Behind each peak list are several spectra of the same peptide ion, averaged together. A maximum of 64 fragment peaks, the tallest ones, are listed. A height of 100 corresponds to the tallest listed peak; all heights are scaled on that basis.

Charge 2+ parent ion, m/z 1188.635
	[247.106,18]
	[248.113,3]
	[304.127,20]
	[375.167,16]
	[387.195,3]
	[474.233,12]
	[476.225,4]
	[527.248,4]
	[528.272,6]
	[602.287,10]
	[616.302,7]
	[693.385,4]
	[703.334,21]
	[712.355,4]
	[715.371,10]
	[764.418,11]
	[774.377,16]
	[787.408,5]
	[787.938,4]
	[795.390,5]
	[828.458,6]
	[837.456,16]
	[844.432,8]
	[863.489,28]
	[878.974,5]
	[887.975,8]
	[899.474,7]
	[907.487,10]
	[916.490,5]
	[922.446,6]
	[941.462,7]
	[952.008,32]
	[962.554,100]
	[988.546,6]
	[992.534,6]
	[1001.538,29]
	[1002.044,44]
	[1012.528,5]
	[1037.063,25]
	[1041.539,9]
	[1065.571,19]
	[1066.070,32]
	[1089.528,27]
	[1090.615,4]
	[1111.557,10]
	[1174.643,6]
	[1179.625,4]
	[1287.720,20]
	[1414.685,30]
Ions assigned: y2 +PM = 247.11, y3 +G = 304.13, y4 +A = 375.17, y5 +V = 474.23, y7 +GA = 602.29, y8 +T = 703.33, y9 +A = 774.38, y12 +PAF = 1089.53, y15 +PDL = 1414.69, b6 = 693.39, b7 +A = 764.42, b8 +V = 863.49, b9 +V = 962.55, b11 +PD = 1174.64, b12 +L = 1287.72, b16^2+ = 837.46, b17^2+ +T = 887.98, b18^2+ +G = 916.49, b19^2+ +A = 952.01, b20^2+ +V = 1001.54, b21^2+ +A = 1037.06, b22^2+ +G = 1065.57, b16-H2O^2+ = 828.46, b17-H2O^2+ = 878.97, b18-H2O^2+ = 907.49, b20-H2O^2+ = 992.53, precursor-H2O^2+ = 1179.63, int. PAFA = 387.20, y2 isotope = 248.11, b20^2+ isotope = 1002.04, b22^2+ isotope = 1066.07
Best candidate: IIDITHAVVPDLPAFATGAVAGPM - high
Molecular formula: C109H174N26O31S | Theoretical neutral mass: 2375.2559 Da | Intensity explained: 84% | Bond coverage: 14 of 23

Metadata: Taxon: Zea mays. The method of fragmentation was CID.